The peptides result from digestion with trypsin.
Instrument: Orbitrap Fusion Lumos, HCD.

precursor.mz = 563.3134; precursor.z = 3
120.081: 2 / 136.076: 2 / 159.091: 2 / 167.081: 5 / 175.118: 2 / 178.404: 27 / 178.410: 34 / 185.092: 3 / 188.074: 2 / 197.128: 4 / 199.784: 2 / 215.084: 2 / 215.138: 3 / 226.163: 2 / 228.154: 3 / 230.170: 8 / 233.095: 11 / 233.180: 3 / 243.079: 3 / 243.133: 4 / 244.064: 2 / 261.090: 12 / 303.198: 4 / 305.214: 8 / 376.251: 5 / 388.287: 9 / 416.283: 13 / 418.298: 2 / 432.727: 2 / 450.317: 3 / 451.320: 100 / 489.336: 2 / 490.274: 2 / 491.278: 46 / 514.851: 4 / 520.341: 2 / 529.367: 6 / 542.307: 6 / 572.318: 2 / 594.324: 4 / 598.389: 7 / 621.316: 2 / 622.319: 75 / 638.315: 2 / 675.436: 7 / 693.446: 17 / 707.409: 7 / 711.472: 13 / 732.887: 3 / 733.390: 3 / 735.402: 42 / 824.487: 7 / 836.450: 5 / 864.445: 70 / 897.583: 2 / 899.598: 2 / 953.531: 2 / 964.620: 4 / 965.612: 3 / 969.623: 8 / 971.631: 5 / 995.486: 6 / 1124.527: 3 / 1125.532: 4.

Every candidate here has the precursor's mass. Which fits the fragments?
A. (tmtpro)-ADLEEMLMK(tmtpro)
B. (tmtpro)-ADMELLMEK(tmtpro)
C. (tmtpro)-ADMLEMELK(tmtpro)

(tmtpro)-ADMLEMELK(tmtpro), choice C. b and y ions with a match: 4 for A, 7 for B and 12 for C.

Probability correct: 99%
Fragment matches: 451.320 (y1), 622.319 (b3), 864.445 (b5), 491.278 (b2), 735.402 (b4), 693.446 (y3), 261.090 (int EM), 233.095 (int EM-CO), 305.214 (tag ion), 675.436 (y3-H2O), 707.409 (a4), 824.487 (y4), 995.486 (b6), 376.251 (b1), 836.450 (a5), 243.133 (int LE), 1125.532 (b7 13C), 594.324 (a3), 1124.527 (b7), 215.138 (int LE-CO), 243.079 (int EM-H2O), 953.531 (y5), 226.163 (y1 2+)